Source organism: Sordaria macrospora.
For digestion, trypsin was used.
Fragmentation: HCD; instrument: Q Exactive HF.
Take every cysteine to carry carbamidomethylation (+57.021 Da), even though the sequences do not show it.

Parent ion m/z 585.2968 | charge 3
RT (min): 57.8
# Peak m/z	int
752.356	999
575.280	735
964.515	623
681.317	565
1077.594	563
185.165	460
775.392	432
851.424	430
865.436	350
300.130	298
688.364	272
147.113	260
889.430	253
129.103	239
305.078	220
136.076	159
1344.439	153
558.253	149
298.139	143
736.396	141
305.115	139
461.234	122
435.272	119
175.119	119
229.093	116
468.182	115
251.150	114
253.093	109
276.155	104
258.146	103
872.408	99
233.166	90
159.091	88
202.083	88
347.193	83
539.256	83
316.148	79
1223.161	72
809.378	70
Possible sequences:
1) [Formyl]-TSVLHDALNSINNAEK (moderate)
2) TS[Formyl]VLHDALNSINNAEK (very weak)
Protein's organism: Sordaria macrospora
Observed mass: 1752.869 Da
Annotation (best match):
147.113	y1
276.155	y2
347.193	y3
461.234	y4
575.280	y5
688.364	y6
775.392	y7
889.430	y8
316.148	b3
681.317	b6
752.356	b7
865.436	b8
129.103	y1-H2O
258.146	y2-H2O
558.253	y5-NH3
872.408	y8-NH3
298.139	b3-H2O
202.083	int(NS)
229.093	int(NN)
251.150	int(LH)
253.093	int(HD)
300.130	int(NNA)